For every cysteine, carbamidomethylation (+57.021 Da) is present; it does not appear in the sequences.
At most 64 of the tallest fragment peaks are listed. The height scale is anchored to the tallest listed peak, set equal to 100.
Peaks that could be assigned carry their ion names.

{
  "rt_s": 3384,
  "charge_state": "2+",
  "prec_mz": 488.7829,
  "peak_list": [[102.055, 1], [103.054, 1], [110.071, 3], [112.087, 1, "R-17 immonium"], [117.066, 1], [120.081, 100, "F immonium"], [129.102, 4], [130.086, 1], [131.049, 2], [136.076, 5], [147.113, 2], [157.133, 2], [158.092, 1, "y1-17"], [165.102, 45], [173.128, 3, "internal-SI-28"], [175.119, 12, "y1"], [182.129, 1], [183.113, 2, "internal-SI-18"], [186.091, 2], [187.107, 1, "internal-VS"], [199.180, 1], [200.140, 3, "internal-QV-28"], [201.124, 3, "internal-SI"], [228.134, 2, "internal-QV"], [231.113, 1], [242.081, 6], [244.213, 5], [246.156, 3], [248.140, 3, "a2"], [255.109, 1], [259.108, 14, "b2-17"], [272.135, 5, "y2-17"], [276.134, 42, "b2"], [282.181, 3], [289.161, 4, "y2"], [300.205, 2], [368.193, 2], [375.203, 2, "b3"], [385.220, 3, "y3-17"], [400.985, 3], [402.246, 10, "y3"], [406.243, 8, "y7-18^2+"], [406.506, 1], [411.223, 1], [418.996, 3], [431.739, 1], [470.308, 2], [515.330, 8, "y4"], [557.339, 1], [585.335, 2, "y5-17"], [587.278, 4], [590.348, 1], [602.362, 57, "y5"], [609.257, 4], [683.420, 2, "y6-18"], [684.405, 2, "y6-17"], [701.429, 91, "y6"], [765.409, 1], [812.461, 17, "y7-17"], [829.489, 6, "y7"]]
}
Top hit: FQVSIINR
Assignment confidence: confident
Other possibilities: none found
Modified residues: none
Formula: C44H73N13O12
Calculated monoisotopic mass: 975.5502 Da
Bonds covered: 7 of 7
Residues the ladder does not order: none

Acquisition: The material is from Entamoeba histolytica HM-1:IMSS. Sample details: strain: HM-1:IMSS; material: trophozoites; genotype: HA-EhRacM overexpression; treatment: DSP crosslinking; medium: BIS medium; extract: anti-HA co-immunoprecipitation eluate. Cleaved with trypsin. The measurements were made on Orbitrap Fusion Lumos.